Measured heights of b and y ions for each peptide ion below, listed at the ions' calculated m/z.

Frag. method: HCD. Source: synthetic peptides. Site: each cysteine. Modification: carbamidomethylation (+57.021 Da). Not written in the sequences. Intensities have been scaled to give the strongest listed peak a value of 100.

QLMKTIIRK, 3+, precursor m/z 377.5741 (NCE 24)
147.113 22 y1
208.653 5 y3²⁺
242.150 5 b2
265.195 5 y4²⁺
303.214 11 y2
315.719 24 y5²⁺
358.212 2 b6²⁺
379.766 32 y6²⁺
416.298 100 y3
445.286 52 y7²⁺
492.805 17 b8²⁺
501.828 25 y8²⁺
529.382 32 y4
630.430 32 y5
758.525 3 y6

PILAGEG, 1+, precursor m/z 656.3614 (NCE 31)
211.144 100 b2
262.103 10 y3
324.228 83 b3
333.140 8 y4
395.265 34 b4
446.225 24 y5
452.287 13 b5
581.329 14 b6

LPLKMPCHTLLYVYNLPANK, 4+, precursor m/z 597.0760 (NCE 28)
147.113 5 y1
211.144 6 b2
215.126 9 y4²⁺
261.156 14 y2
271.668 2 y5²⁺
324.228 1 b3
332.193 7 y3
410.222 4 y7²⁺
429.246 100 y4
489.257 1 b8²⁺
539.780 8 b9²⁺
542.330 18 y5
569.296 1 y14³⁺
583.364 3 b5
596.323 20 b10²⁺
597.830 14 y10²⁺
652.865 58 b11²⁺
654.372 2 y11²⁺
656.373 36 y6
734.396 82 b12²⁺
783.930 59 b13²⁺
819.436 23 y7
865.462 12 b14²⁺
922.484 18 b15²⁺

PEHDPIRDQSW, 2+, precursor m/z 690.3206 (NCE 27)
205.097 6 y1
227.103 5 b2
292.129 7 y2
364.162 11 b3
420.188 2 y3
479.188 46 b4
480.730 3 b8²⁺
544.760 11 b9²⁺
577.273 69 y9²⁺
588.276 19 b10²⁺
641.794 11 y10²⁺
689.325 1 b6
691.316 7 y5
804.400 2 y6
845.426 3 b7
901.453 100 y7
960.453 5 b8
1016.480 30 y8
1088.512 6 b9
1153.538 12 y9
1175.544 3 b10
1282.581 3 y10

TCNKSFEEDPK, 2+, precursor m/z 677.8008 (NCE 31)
147.113 6 y1
244.166 100 y2
262.086 13 b2
359.193 2 y3
376.129 3 b3
488.235 3 y4
504.223 5 b4
556.222 2 b9²⁺
591.255 5 b5
617.278 2 y5
627.277 3 y10²⁺
738.324 3 b6
764.346 4 y6
851.378 16 y7
867.367 4 b7
979.473 5 y8
996.409 2 b8
1093.516 9 y9
1111.436 39 b9

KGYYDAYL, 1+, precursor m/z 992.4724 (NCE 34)
186.124 14 b2
295.165 17 y2
349.187 68 b3
512.250 100 b4
627.277 98 b5
698.314 84 b6
861.378 53 b7

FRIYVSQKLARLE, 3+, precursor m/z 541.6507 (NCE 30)
148.060 21 y1
290.666 2 b4²⁺
301.187 3 y5²⁺
304.177 4 b2
340.200 3 b5²⁺
365.235 15 y6²⁺
383.716 5 b6²⁺
417.246 8 y3
429.264 2 y7²⁺
472.780 8 y8²⁺
488.283 52 y4
522.314 3 y9²⁺
568.335 11 b9²⁺
580.324 23 b4
601.367 100 y5
603.846 4 y10²⁺
660.388 5 y11²⁺
679.393 36 b5
681.904 3 b11²⁺
729.462 38 y6
766.425 23 b6
857.520 5 y7
894.483 36 b7
1022.578 4 b8

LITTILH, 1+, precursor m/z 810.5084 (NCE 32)
156.077 86 y1
227.175 53 b2
269.161 100 y2
328.223 21 b3
382.245 19 y3
429.271 78 b4
483.293 18 y4
542.355 33 b5
584.340 21 y5

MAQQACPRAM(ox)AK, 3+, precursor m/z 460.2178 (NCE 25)
147.113 4 y1
203.085 25 b2
331.143 5 b3
345.192 10 y6²⁺
425.207 12 y7²⁺
459.202 2 b4
460.726 36 y8²⁺
524.755 40 y9²⁺
530.239 2 b5
588.784 60 y10²⁺
624.303 100 y11²⁺
689.376 8 y6
849.407 4 y7
920.444 5 y8
1048.503 3 y9

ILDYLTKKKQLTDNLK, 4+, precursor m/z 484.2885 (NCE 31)
147.113 14 y1
227.175 8 b2
260.197 3 y2
342.202 2 b3
374.240 8 y3
439.601 1 y11³⁺
477.296 7 y12³⁺
480.280 4 y8²⁺
489.267 3 y4
505.266 2 b4
531.651 32 y13³⁺
544.327 6 y9²⁺
569.993 72 y14³⁺
590.314 8 y5
607.688 100 y15³⁺
616.374 2 b10²⁺
658.898 28 y11²⁺
703.398 6 y6
715.440 23 y12²⁺
796.972 14 y13²⁺
831.457 3 y7
837.975 4 b14²⁺
854.486 11 y14²⁺
959.552 2 y8
1087.647 1 y9

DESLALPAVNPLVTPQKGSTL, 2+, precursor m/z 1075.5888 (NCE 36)
132.102 2 y1
233.150 3 y2
245.077 43 b2
332.109 64 b3
445.193 36 b4
505.298 35 y5
516.230 80 b5
629.314 16 b6
633.357 4 y6
730.409 100 y7
761.435 11 y15²⁺
797.404 2 b8
817.977 3 y16²⁺
831.457 71 y8
896.472 2 b9
930.525 11 y9
1043.609 3 y10
1140.662 30 y11
1254.705 14 y12
1353.774 3 y13
1424.811 2 y14
1521.864 24 y15

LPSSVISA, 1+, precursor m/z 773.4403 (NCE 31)
177.087 2 y2
211.144 15 b2
290.171 5 y3
298.176 14 b3
385.208 30 b4
484.277 100 b5
597.361 28 b6
660.356 14 y7
684.393 8 b7

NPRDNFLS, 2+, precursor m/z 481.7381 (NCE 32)
106.050 8 y1
219.134 8 y2
299.141 6 b5²⁺
372.675 6 b6²⁺
483.231 4 b4
597.274 51 b5
744.342 100 b6
848.426 2 y7
857.426 7 b7

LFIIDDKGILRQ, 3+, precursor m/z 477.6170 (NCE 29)
147.076 1 y1
261.160 35 b2
303.178 3 y2
357.735 5 y6²⁺
374.244 3 b3
415.248 17 y7²⁺
416.262 9 y3
472.762 24 y8²⁺
529.304 49 y9²⁺
585.846 100 y10²⁺
659.380 41 y11²⁺
714.462 7 y6
829.489 6 y7
944.516 18 y8
1057.600 6 y9